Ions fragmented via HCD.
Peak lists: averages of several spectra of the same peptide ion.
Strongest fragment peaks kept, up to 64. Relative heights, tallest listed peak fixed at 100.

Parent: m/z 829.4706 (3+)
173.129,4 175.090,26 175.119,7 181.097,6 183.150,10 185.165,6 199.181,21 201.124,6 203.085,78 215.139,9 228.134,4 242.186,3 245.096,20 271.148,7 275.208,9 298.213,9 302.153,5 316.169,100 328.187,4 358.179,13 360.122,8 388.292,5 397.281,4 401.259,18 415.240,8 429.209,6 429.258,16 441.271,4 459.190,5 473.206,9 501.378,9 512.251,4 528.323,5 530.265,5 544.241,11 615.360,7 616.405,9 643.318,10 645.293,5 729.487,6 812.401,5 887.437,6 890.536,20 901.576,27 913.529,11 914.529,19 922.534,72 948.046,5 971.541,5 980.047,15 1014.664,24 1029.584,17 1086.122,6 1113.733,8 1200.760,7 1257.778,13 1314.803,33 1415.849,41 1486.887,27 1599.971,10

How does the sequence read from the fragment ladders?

The precursor sits at m/z 829.4706 with charge 3+, so the neutral mass is 2485.390 Da.

Beginning at water plus a proton (19.018), read the y ions from the C-terminus:
y2 275.208: +256.190 = perhaps K + K
y3 388.292: +113.084 = L/I
y4 501.378: +113.086 = L/I
y5 616.405: +115.027 = D
y6 729.487: +113.082 = L/I
y8 901.576: +172.089 = a gap that fits A + T (order open)
y9 1014.664: +113.088 = L/I
y10 1113.733: +99.069 = V
y11 1200.760: +87.027 = S
y12 1257.778: +57.018 = G
y13 1314.803: +57.025 = G
y14 1415.849: +101.046 = T
y15 1486.887: +71.038 = A
y16 1599.971: +113.084 = L/I
From the last y ion to the intact peptide (MH+): 886.43 = a gap that this step does not resolve

b-ion ladder, read starting at the N-terminus, from a single proton (1.007):
b2 203.085: +202.078 = a gap that fits A + M, or C + V, or D + S, or T + T (order open)
b3 316.169: +113.084 = L/I
b4 429.258: +113.089 = L/I
b5 528.323: +99.065 = V
b(n) 887.437: +359.114 = a gap that this step does not resolve

Combined: {202.078}LLV{359.114}LATGGSVL{172.089}LDLL{256.190}. These steps give only the mass of each gap. L stands for leucine or isoleucine, which have the same mass.

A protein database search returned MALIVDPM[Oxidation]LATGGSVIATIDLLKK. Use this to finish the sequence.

202.078: MA, 202.078 by calculation
359.114: DPM[Oxidation], 359.115 by calculation
172.089: AT, 172.085 by calculation
256.190: KK, 256.190 by calculation
Whole peptide: calculated 2485.390 Da, measured 2485.390.

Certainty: 0.99
Fragment ions: 275.208 y2; 388.292 y3; 501.378 y4; 616.405 y5; 729.487 y6; 901.576 y8; 1014.664 y9; 1113.733 y10; 1200.760 y11; 1257.778 y12; 1314.803 y13; 1415.849 y14; 1486.887 y15; 1599.971 y16; 922.534 y18++; 980.047 y19++; 1029.584 y20++; 1086.122 y21++; 203.085 b2; 316.169 b3; 429.258 b4; 528.323 b5; 887.437 b8; 890.536 y18-CH4SO++; 913.529 y18-H2O++; 948.046 y19-CH4SO++; 971.541 y19-NH3++; 175.090 a2; 401.259 a4; 215.139 internal TI; 242.186 internal LK; 245.096 internal PM[Oxidation]; 298.213 internal ALI; 328.187 internal IVD; 358.179 internal PM[Oxidation]L; 360.122 internal DPM[Oxidation]; 397.281 internal ALIV; 441.271 internal LIVD; 459.190 internal VDPM[Oxidation]; 473.206 internal DPM[Oxidation]L; 530.265 internal PM[Oxidation]LAT